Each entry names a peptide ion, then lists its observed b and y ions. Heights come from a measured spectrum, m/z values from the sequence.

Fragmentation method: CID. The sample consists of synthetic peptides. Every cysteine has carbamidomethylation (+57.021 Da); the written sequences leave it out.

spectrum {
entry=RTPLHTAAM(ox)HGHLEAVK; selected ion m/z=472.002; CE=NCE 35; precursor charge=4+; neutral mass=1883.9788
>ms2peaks
- 147.113 : 11% (y1)
- 159.113 : 1% (y3 2+)
- 178.108 : 2% (b3 2+)
- 202.455 : 5% (b5 3+)
- 234.650 : 1% (b4 2+)
- 236.138 : 1% (b6 3+)
- 246.181 : 10% (y2)
- 251.813 : 1% (y7 3+)
- 258.156 : 7% (b2)
- 280.176 : 1% (y5 2+)
- 283.496 : 1% (b8 3+)
- 297.500 : 2% (y8 3+)
- 303.180 : 46% (b5 2+)
- 317.218 : 16% (y3)
- 332.508 : 3% (b9 3+)
- 348.706 : 18% (y6 2+)
- 353.703 : 20% (b6 2+)
- 355.209 : 2% (b3)
- 370.190 : 6% (y10 3+)
- 377.216 : 56% (y7 2+)
- 378.194 : 10% (b10 3+)
- 389.222 : 7% (b7 2+)
- 393.869 : 3% (y11 3+)
- 397.201 : 12% (b11 3+)
- 427.552 : 42% (y12 3+)
- 442.888 : 12% (b12 3+)
- 446.261 : 22% (y4)
- 468.293 : 5% (b4)
- 480.582 : 4% (b13 3+)
- 498.258 : 6% (b9 2+)
- 510.933 : 2% (y14 3+)
- 519.263 : 4% (y9 2+)
- 523.597 : 32% (b14 3+)
- 547.276 : 94% (b15 3+)
- 554.782 : 21% (y10 2+)
- 559.345 : 32% (y5)
- 566.788 : 13% (b10 2+)
- 576.966 : 5% (y16 3+)
- 580.298 : 34% (b16 3+)
- 590.301 : 48% (y11 2+)
- 595.298 : 12% (b11 2+)
- 605.352 : 6% (b5)
- 640.824 : 100% (y12 2+)
- 663.828 : 4% (b12 2+)
- 696.404 : 17% (y6)
- 706.399 : 1% (b6)
- 709.354 : 5% (y13 2+)
- 720.370 : 2% (b13 2+)
- 753.425 : 8% (y7)
- 765.896 : 1% (y14 2+)
- 777.437 : 1% (b7)
- 784.891 : 2% (b14 2+)
- 814.422 : 1% (y15 2+)
- 820.410 : 11% (b15 2+)
- 848.474 : 2% (b8)
- 890.484 : 1% (y8)
- 995.509 : 2% (b9)
- 1037.520 : 1% (y9)
- 1108.557 : 1% (y10)
- 1179.594 : 1% (y11)
- 1189.589 : 1% (b11)
}

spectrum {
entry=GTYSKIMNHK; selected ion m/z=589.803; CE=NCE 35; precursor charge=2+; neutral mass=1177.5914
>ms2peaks
- 269.137 : 1% (b5 2+)
- 284.172 : 2% (y2)
- 322.140 : 1% (b3)
- 385.721 : 1% (y6 2+)
- 391.199 : 2% (b7 2+)
- 398.215 : 4% (y3)
- 409.172 : 4% (b4)
- 429.237 : 2% (y7 2+)
- 448.221 : 1% (b8 2+)
- 510.768 : 12% (y8 2+)
- 516.750 : 9% (b9 2+)
- 529.255 : 7% (y4)
- 537.267 : 3% (b5)
- 561.292 : 100% (y9 2+)
- 642.339 : 12% (y5)
- 650.351 : 6% (b6)
- 770.434 : 4% (y6)
- 781.391 : 4% (b7)
- 857.466 : 5% (y7)
- 895.434 : 3% (b8)
- 1020.530 : 1% (y8)
- 1032.493 : 7% (b9)
- 1121.577 : 1% (y9)
}

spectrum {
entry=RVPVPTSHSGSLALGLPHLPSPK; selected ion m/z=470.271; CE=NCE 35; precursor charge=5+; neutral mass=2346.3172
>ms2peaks
- 147.113 : 1% (y1)
- 166.102 : 1% (y3 2+)
- 177.118 : 16% (b3 2+)
- 226.653 : 7% (b4 2+)
- 226.803 : 7% (y6 3+)
- 244.166 : 2% (y2)
- 256.177 : 28% (b2)
- 259.154 : 1% (y7 3+)
- 271.171 : 1% (y5 2+)
- 275.179 : 1% (b5 2+)
- 315.855 : 1% (y9 3+)
- 325.703 : 1% (b6 2+)
- 331.198 : 1% (y3)
- 339.700 : 4% (y6 2+)
- 340.186 : 1% (b10 3+)
- 353.550 : 23% (y10 3+)
- 369.196 : 1% (b11 3+)
- 369.219 : 1% (b7 2+)
- 377.229 : 16% (y11 3+)
- 388.227 : 28% (y7 2+)
- 414.924 : 6% (y12 3+)
- 428.250 : 6% (y4)
- 430.570 : 12% (b13 3+)
- 437.748 : 2% (b8 2+)
- 443.934 : 2% (y13 3+)
- 444.769 : 4% (y8 2+)
- 452.298 : 38% (b4)
- 473.279 : 13% (y9 2+)
- 487.272 : 2% (b15 3+)
- 491.952 : 1% (y15 3+)
- 509.775 : 1% (b10 2+)
- 524.967 : 1% (b16 3+)
- 529.821 : 50% (y10 2+)
- 541.334 : 5% (y5)
- 549.351 : 1% (b5)
- 553.291 : 7% (b11 2+)
- 557.318 : 1% (b17 3+)
- 565.340 : 15% (y11 2+)
- 603.004 : 1% (b18 3+)
- 609.833 : 14% (b12 2+)
- 621.882 : 4% (y12 2+)
- 632.683 : 100% (y19 3+)
- 645.352 : 28% (b13 2+)
- 650.398 : 1% (b6)
- 665.398 : 2% (y13 2+)
- 665.706 : 2% (y20 3+)
- 678.393 : 2% (y6)
- 693.909 : 1% (y14 2+)
- 701.894 : 1% (b14 2+)
- 702.060 : 1% (b21 3+)
- 730.404 : 1% (b15 2+)
- 734.411 : 1% (b22 3+)
- 737.425 : 1% (y15 2+)
- 737.430 : 1% (b7)
- 775.446 : 5% (y7)
- 805.954 : 1% (y16 2+)
- 835.473 : 1% (b17 2+)
- 888.530 : 1% (y8)
- 945.552 : 1% (y9)
- 1018.543 : 1% (b10)
- 1046.581 : 1% (y21 2+)
- 1058.636 : 1% (y10)
- 1129.673 : 1% (y11)
}